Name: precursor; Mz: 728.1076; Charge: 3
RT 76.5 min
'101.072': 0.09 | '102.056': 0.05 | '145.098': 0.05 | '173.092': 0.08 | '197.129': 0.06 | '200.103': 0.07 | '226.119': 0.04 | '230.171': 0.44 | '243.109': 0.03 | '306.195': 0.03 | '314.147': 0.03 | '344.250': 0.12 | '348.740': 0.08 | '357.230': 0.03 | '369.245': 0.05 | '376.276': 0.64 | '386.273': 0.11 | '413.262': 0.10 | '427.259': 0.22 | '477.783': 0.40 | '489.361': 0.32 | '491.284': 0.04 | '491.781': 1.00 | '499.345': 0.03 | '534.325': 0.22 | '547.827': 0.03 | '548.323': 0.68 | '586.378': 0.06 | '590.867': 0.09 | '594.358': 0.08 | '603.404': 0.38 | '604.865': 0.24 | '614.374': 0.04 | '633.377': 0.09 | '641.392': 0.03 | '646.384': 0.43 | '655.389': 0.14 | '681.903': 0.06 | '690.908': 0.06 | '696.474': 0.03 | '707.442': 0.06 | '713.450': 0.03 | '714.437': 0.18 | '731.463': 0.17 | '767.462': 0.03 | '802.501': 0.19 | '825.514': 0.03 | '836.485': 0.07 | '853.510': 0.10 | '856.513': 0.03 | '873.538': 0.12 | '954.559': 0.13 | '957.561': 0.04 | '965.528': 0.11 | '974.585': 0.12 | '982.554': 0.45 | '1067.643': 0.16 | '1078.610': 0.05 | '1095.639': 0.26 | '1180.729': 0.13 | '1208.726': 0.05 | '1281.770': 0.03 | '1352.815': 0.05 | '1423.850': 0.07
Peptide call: (tmt)-RPQLEELITAAQNLK(tmt), probability 99%
Mass error: +5.6 ppm
Matched intensity: 83%
Bonds covered: 12 of 14
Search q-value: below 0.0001
Protein match: Dystrophin (Dmd, P11531)
Residues: 2517-2531
Protein's organism: Mus musculus
Order not shown by the fragments: P2-Q3, L4-E5
Peak labels: 491.78 is b6++, 548.32 is b7++, 376.28 is y1, 982.55 is b6, 230.17 is whole tag, 646.38 is b9-H2O++, 603.40 is y3, 489.36 is y2, 1095.64 is b7, 604.87 is b8++, 427.26 is b5++, 802.50 is y5, 714.44 is y4-NH3, 731.46 is y4, 1067.64 is a7, 655.39 is b9++, 954.56 is a6, 1180.73 is a8, 974.59 is y7, 873.54 is y6, 386.27 is b1, 965.53 is b6-NH3, 853.51 is b5, 101.07 is immonium Q, 594.36 is b3-NH3, 173.09 is TA internal, 836.49 is b5-NH3, 200.10 is AQ internal, 690.91 is b10++, 586.38 is y3-NH3, 707.44 is b4-NH3, 681.90 is b10-H2O++, 1208.73 is b8, 1078.61 is b7-NH3, 145.10 is TA-CO internal, 102.06 is immonium E, 226.12 is PQ internal, 957.56 is y7-NH3, 243.11 is QN internal, 825.51 is a5, 314.15 is AQN internal, 306.20 is b3++, 713.45 is y4-H2O, 856.51 is y6-NH3

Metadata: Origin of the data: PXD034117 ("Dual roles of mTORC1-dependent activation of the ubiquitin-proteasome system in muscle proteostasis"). The analysed material came from Mus musculus. Recorded for this sample: material: skeletal muscle. Digestion of the proteins employed trypsin. The data come from Q Exactive HF.